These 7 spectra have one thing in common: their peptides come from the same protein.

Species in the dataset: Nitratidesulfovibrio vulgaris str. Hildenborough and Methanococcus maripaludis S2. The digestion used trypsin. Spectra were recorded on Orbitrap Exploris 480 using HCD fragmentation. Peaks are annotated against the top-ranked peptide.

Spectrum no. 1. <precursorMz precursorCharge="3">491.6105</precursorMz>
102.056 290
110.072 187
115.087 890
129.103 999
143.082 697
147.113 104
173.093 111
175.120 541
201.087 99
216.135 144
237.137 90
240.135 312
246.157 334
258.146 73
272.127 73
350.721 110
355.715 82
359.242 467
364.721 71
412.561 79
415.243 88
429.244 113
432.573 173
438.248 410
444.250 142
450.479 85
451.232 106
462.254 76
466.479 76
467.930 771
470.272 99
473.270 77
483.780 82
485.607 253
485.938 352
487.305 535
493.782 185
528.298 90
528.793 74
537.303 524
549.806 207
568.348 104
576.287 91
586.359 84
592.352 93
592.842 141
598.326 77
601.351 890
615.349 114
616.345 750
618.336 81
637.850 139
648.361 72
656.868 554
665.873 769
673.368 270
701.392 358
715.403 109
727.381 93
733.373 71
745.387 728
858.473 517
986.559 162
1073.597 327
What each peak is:
* 175.120 = y1
* 246.157 = y2
* 359.242 = y3
* 487.305 = y4
* 616.345 = y5
* 745.387 = y6
* 858.473 = y7
* 986.559 = y8
* 1073.597 = y9
* 537.303 = y9^2
* 601.351 = y10^2
* 665.873 = y11^2
* 444.250 = y11^3
* 701.392 = y12^2
* 467.930 = y12^3
* 143.082 = b2
* 272.127 = b3
* 615.349 = b6
* 364.721 = b7^2
* 429.244 = b8^2
* 470.272 = y4-NH3
* 727.381 = y6-H2O
* 528.298 = y9-H2O^2
* 528.793 = y9-NH3^2
* 592.352 = y10-H2O^2
* 592.842 = y10-NH3^2
* 656.868 = y11-H2O^2
* 598.326 = b6-NH3
* 355.715 = b7-H2O^2
* 115.087 = a2
* 485.607 = precursor-H2O^3
* 485.938 = precursor-NH3^3
* 173.093 = AE-CO internal
* 201.087 = AE internal
* 216.135 = KS internal
* 240.135 = EK-H2O internal
* 258.146 = EK internal
* 473.270 = EKSK internal
* 102.056 = imm. E
Leading candidate: AAEKSKLEEQIAR - 0.99

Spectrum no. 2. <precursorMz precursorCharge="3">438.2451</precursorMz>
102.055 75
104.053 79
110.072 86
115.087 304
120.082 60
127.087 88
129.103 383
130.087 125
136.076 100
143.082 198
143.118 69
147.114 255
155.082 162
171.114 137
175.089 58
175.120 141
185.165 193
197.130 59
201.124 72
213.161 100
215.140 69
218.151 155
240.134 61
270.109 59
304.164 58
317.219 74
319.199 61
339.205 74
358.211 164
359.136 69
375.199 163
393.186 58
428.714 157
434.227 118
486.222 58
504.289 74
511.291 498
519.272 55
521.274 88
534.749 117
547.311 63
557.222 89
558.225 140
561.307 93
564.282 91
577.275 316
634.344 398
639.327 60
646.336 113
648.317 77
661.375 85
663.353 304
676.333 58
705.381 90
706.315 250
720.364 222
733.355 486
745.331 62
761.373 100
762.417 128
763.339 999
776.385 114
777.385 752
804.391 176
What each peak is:
* 147.114 = y1
* 218.151 = y2
* 319.199 = y3
* 434.227 = y4
* 547.311 = y5
* 634.344 = y6
* 705.381 = y7
* 511.291 = b5
* 129.103 = y1-H2O
* 130.087 = y1-NH3
* 201.124 = y2-NH3
* 661.375 = b7-H2O
* 375.199 = b8-NH3^2
* 270.109 = GPD internal
Leading candidate: KIGPDPASIDTAK - 0.99
Probably mixed in: AAGDWVEK/2 at m/z 438.22, with b2 143.082, y4 561.307, y5 676.333, y6 733.355, y7 804.391

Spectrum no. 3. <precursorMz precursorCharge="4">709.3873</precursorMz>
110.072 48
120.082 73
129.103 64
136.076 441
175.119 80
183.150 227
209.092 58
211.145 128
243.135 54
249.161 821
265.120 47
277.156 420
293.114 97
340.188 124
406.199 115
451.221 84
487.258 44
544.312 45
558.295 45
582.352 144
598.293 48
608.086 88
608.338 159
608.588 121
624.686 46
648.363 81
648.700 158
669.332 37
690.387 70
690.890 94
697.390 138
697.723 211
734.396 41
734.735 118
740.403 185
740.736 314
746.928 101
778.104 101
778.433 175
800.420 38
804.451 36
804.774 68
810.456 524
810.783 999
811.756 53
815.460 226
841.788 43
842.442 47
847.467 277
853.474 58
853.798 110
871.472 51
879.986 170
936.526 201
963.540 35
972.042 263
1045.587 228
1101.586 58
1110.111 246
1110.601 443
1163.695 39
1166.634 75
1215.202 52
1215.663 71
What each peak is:
* 175.119 = y1
* 1163.695 = y9
* 582.352 = y9^2
* 690.387 = y11^2
* 746.928 = y12^2
* 815.460 = y13^2
* 879.986 = y14^2
* 936.526 = y15^2
* 624.686 = y15^3
* 972.042 = y16^2
* 648.363 = y16^3
* 1045.587 = y17^2
* 697.390 = y17^3
* 1110.111 = y18^2
* 740.403 = y18^3
* 1166.634 = y19^2
* 778.104 = y19^3
* 810.456 = y20^3
* 608.086 = y20^4
* 853.474 = y21^3
* 277.156 = b2
* 406.199 = b3
* 804.451 = y6-NH3
* 871.472 = y14-NH3^2
* 963.540 = y16-NH3^2
* 1101.586 = y18-NH3^2
* 249.161 = a2
* 183.150 = PI-CO internal
* 211.145 = PI internal
* 243.135 = IE internal
* 265.120 = YE-CO internal
* 293.114 = YE internal
* 340.188 = EPI internal
* 487.258 = PIEF internal
* 558.295 = PIEFA internal
* 110.072 = imm. H
* 120.082 = imm. F
* 136.076 = imm. Y
* 608.338 = y20^4 isotope
* 608.588 = y20^4 2nd isotope
* 648.700 = y16^3 isotope
* 690.890 = y11^2 isotope
* 697.723 = y17^3 isotope
* 740.736 = y18^3 isotope
* 778.433 = y19^3 isotope
* 810.783 = y20^3 isotope
Leading candidate: LYEPIEFALEHLTDKLTFTRLER - 0.99

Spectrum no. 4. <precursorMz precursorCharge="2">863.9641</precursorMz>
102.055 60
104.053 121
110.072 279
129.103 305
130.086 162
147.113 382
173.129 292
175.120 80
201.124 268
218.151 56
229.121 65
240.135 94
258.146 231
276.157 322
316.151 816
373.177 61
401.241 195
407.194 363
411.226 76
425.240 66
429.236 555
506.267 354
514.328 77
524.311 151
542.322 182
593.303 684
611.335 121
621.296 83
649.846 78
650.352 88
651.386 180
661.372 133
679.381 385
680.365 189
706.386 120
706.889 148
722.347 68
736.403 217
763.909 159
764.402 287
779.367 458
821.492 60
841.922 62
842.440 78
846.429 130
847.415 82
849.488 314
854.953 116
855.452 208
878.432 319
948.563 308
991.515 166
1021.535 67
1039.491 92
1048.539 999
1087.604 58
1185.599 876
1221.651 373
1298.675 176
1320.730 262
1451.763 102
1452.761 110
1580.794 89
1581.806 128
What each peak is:
* 147.113 = y1
* 276.157 = y2
* 407.194 = y3
* 506.267 = y4
* 621.296 = y5
* 722.347 = y6
* 779.367 = y7
* 878.432 = y8
* 991.515 = y9
* 1048.539 = y10
* 1185.599 = y11
* 593.303 = y11^2
* 1298.675 = y12
* 649.846 = y12^2
* 706.386 = y13^2
* 763.909 = y14^2
* 201.124 = b2
* 316.151 = b3
* 429.236 = b4
* 542.322 = b5
* 679.381 = b6
* 736.403 = b7
* 849.488 = b8
* 948.563 = b9
* 1221.651 = b12
* 611.335 = b12^2
* 1320.730 = b13
* 1451.763 = b14
* 1580.794 = b15
* 129.103 = y1-H2O
* 130.086 = y1-NH3
* 258.146 = y2-H2O
* 411.226 = b4-H2O
* 524.311 = b5-H2O
* 661.372 = b6-H2O
* 173.129 = a2
* 401.241 = a4
* 514.328 = a5
* 651.386 = a6
* 821.492 = a8
* 854.953 = precursor-H2O^2
* 855.452 = precursor-NH3^2
* 229.121 = DL internal
* 373.177 = VGTD internal
* 102.055 = imm. E
* 104.053 = imm. M
* 110.072 = imm. H
* 650.352 = y12^2 isotope
* 706.889 = y13^2 isotope
* 1452.761 = b14 isotope
* 1581.806 = b15 isotope
Leading candidate: TVDLLHGLVGTDVMEK - 0.99

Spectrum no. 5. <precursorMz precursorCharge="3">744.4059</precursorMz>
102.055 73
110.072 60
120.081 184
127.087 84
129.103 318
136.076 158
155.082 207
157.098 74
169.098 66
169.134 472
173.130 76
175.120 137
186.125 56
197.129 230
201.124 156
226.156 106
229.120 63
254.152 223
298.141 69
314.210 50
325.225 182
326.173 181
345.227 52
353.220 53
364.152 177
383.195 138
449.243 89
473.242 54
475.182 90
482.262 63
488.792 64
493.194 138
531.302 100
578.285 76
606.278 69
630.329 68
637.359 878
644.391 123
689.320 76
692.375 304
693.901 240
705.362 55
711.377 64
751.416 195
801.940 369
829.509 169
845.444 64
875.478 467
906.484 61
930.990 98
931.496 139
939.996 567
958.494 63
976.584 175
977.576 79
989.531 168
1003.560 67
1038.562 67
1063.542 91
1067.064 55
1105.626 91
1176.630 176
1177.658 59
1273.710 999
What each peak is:
* 175.120 = y1
* 345.227 = y3
* 531.302 = y4
* 644.391 = y5
* 829.509 = y7
* 976.584 = y8
* 488.792 = y8^2
* 1105.626 = y9
* 1273.710 = y11
* 637.359 = y11^2
* 693.901 = y12^2
* 751.416 = y13^2
* 801.940 = y14^2
* 875.478 = y15^2
* 939.996 = y16^2
* 989.531 = y17^2
* 692.375 = y18^3
* 711.377 = y19^3
* 157.098 = b2
* 254.152 = b3
* 353.220 = b4
* 482.262 = b5
* 958.494 = b9
* 930.990 = y16-H2O^2
* 129.103 = a2
* 226.156 = a3
* 325.225 = a4
* 127.087 = GP-CO internal
* 155.082 = GP internal
* 169.098 = PA internal
* 169.134 = PV-CO internal
* 186.125 = GK internal
* 197.129 = PV internal
* 201.124 = VE-CO internal
* 229.120 = VE internal
* 298.141 = PAE internal
* 326.173 = PVE internal
* 364.152 = FTD internal
* 383.195 = GPVE internal
* 473.242 = PVEF internal
* 493.194 = EFTD internal
* 630.329 = PAEFGK internal
* 689.320 = PVEFTD internal
* 102.055 = imm. E
* 120.081 = imm. F
* 931.496 = y16-H2O^2 isotope
Leading candidate: VGPVEFTDIPAEFGKLWAVR - 0.99

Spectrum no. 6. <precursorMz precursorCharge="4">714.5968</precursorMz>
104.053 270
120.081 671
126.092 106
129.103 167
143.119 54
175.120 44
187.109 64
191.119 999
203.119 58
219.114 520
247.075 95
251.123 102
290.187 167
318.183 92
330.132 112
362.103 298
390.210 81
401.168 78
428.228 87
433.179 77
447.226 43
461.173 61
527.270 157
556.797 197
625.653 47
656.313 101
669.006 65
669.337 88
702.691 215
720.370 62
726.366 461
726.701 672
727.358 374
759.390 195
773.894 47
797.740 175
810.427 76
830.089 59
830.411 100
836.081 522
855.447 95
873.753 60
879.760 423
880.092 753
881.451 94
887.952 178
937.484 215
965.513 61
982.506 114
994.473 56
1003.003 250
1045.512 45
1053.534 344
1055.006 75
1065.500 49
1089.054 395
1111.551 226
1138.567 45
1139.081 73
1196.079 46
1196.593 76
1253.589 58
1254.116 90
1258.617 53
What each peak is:
* 175.120 = y1
* 390.210 = y4
* 527.270 = y5
* 656.313 = y6
* 727.358 = y7
* 855.447 = y8
* 428.228 = y8^2
* 556.797 = y11^2
* 773.894 = y14^2
* 887.952 = y16^2
* 937.484 = y17^2
* 1003.003 = y18^2
* 669.006 = y18^3
* 1053.534 = y19^2
* 702.691 = y19^3
* 1089.054 = y20^2
* 726.366 = y20^3
* 1138.567 = y21^2
* 759.390 = y21^3
* 1196.079 = y22^2
* 797.740 = y22^3
* 836.081 = y23^3
* 879.760 = y24^3
* 219.114 = b2
* 191.119 = a2
* 247.075 = MD internal
* 330.132 = DDV internal
* 362.103 = MDD internal
* 401.168 = DDVA internal
* 461.173 = MDDV internal
* 104.053 = imm. M
* 120.081 = imm. F
* 669.337 = y18^3 isotope
* 726.701 = y20^3 isotope
* 880.092 = y24^3 isotope
Leading candidate: AFMDDVATMVVERYDGSLKAEHGTGR - 0.99

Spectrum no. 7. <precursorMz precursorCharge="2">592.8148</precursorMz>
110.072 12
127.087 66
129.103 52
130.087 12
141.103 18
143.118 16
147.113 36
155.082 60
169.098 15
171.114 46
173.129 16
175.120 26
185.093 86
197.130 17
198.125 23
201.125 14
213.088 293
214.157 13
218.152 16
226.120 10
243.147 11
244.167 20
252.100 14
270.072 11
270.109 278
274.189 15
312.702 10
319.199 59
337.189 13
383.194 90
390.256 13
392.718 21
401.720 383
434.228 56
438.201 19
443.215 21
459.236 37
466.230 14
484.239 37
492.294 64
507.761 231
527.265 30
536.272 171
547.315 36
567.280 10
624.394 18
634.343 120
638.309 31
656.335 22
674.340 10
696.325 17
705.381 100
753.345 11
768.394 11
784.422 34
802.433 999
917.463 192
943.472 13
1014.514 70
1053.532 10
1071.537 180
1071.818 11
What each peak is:
* 147.113 = y1
* 218.152 = y2
* 319.199 = y3
* 434.228 = y4
* 547.315 = y5
* 634.343 = y6
* 705.381 = y7
* 802.433 = y8
* 401.720 = y8^2
* 917.463 = y9
* 459.236 = y9^2
* 1014.514 = y10
* 507.761 = y10^2
* 1071.537 = y11
* 536.272 = y11^2
* 171.114 = b2
* 383.194 = b4
* 129.103 = y1-H2O
* 130.087 = y1-NH3
* 201.125 = y2-NH3
* 784.422 = y8-H2O
* 392.718 = y8-H2O^2
* 1053.532 = y11-H2O
* 527.265 = y11-H2O^2
* 143.118 = a2
* 127.087 = GP-CO internal
* 141.103 = PA-CO internal
* 155.082 = GP internal
* 169.098 = PA internal
* 185.093 = PD-CO internal
* 213.088 = PD internal
* 270.109 = GPD internal
* 484.239 = PASID internal
Leading candidate: IGPDPASIDTAK - 0.99

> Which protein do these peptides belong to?
D-lactate dehydrogenase (cytochrome) (DVU_0253, Q72FG1, Nitratidesulfovibrio vulgaris).

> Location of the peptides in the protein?
KIGPDPASIDTAK (128-140), IGPDPASIDTAK (129-140), AAEKSKLEEQIAR (336-348), VGPVEFTDIPAEFGKLWAVR (359-378), AFMDDVATMVVERYDGSLKAEHGTGR (456-481), TVDLLHGLVGTDVMEK (655-670), LYEPIEFALEHLTDKLTFTRLER (815-837).

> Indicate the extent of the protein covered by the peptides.
12%, that is 111 of 941 residues.